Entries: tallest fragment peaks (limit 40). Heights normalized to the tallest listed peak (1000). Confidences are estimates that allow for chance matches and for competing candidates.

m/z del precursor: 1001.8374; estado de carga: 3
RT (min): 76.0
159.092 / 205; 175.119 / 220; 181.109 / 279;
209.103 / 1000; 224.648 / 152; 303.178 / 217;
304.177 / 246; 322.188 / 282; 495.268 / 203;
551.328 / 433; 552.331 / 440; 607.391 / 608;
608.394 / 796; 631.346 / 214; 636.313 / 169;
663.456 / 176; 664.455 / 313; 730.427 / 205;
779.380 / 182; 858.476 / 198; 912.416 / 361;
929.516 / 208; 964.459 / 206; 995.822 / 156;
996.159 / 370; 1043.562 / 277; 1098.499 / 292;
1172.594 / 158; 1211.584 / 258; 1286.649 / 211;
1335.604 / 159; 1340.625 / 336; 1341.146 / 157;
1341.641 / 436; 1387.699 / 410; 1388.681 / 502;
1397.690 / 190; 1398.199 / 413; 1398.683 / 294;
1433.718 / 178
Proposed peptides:
1. HAIGEQFEWIEFKTNENAQVNTLAGR with an M+1 precursor, 0.90
Modified residues: none
Intensity explained: 66%
Cleavages seen: 17 of 25
Protein match: 12S seed storage protein CRB (CRB, P15456)
Location: 382-407
Species: Arabidopsis thaliana
Residues whose order the peaks leave open: H1-A2, G4-Q6, F7-E8, F12-K13, N21-L23, A24-G25
What each peak is:
mz,ion
159.092,imm W
175.119,y(1)
181.109,a(2)
209.103,b(2)
303.178,y(3)
304.177,b(3)-H2O
322.188,b(3)
631.346,y(6)
636.313,b(6)
730.427,y(7)
858.476,y(8)
912.416,b(8)
929.516,y(9)
995.822,prec-NH3+++
996.159,prec-NH3+++ M+1
1043.562,y(10)
1098.499,b(9)
1172.594,y(11)
1211.584,b(10)
1286.649,y(12)
1340.625,b(11)
1341.146,y(23)++
1341.641,b(23)-H2O++
1387.699,y(13)
1388.681,y(24)-H2O++
1397.690,y(24)++
1398.199,y(24)++ M+1

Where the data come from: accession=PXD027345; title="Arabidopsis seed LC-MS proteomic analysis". Organism(s): Arabidopsis thaliana. Digest: trypsin. Fragmentation by HCD; spectra measured on Q Exactive HF.